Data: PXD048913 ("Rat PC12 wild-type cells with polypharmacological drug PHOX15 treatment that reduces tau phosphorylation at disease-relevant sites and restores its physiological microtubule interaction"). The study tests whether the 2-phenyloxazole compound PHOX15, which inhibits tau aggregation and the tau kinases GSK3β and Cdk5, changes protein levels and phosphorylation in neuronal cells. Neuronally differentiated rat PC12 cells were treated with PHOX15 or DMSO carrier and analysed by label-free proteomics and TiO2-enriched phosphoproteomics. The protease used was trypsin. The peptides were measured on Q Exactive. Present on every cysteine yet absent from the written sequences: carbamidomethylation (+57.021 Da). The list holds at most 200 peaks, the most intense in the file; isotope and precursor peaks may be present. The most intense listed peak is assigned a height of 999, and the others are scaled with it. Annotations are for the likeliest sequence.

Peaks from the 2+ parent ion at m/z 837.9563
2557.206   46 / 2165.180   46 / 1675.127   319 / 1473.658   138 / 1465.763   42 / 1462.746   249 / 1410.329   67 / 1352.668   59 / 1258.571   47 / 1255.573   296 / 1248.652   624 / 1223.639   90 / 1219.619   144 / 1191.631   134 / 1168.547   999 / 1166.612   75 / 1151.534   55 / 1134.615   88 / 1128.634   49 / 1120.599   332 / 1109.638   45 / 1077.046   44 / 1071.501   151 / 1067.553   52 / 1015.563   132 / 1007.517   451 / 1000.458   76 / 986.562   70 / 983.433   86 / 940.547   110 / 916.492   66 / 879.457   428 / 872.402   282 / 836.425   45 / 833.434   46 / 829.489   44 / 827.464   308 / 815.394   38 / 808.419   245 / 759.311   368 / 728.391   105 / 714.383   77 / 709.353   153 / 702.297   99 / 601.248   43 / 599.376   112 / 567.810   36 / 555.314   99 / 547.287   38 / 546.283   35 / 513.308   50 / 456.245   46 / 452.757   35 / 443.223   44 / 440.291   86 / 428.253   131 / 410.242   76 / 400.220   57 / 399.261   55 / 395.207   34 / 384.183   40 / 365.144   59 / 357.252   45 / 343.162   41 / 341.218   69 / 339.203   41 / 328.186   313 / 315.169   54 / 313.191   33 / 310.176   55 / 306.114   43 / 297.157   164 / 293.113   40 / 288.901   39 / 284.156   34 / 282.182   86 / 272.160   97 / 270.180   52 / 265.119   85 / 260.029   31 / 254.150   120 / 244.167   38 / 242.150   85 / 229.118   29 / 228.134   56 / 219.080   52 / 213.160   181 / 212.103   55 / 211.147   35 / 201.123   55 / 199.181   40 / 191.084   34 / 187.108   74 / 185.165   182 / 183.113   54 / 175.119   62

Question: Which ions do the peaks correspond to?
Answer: 175.119 [y1], 546.283 [y4], 709.353 [y5], 808.419 [y6], 879.457 [y7], 1007.517 [y8], 1120.599 [y9], 1191.631 [y10], 1248.652 [y11], 1462.746 [y13], 213.160 [b2], 328.186 [b3], 555.314 [b6], 400.220 [y3-NH3], 310.176 [b3-H2O], 185.165 [a2], 228.134 [int(VGA)], 242.150 [int(GAL)], 341.218 [int(VGAL)], 343.162 [int(DVGA)]

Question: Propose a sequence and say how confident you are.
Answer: VLDVGALQAVYELER
Reliability: 99%
Further peaks fit a co-eluting peptide: ISALQSAGVIVSMSPAQLGTCMYK, charge 3, m/z 838.09; its peaks: 201.123 [b2], 272.160 [b3], 601.248 [y4], 702.297 [y5], 728.391 [b8], 759.311 [y6], 827.464 [b9], 872.402 [y7], 940.547 [b10], 1000.458 [y8], 1071.501 [y9], 1168.547 [y10], 1255.573 [y11], 1473.658 [y13]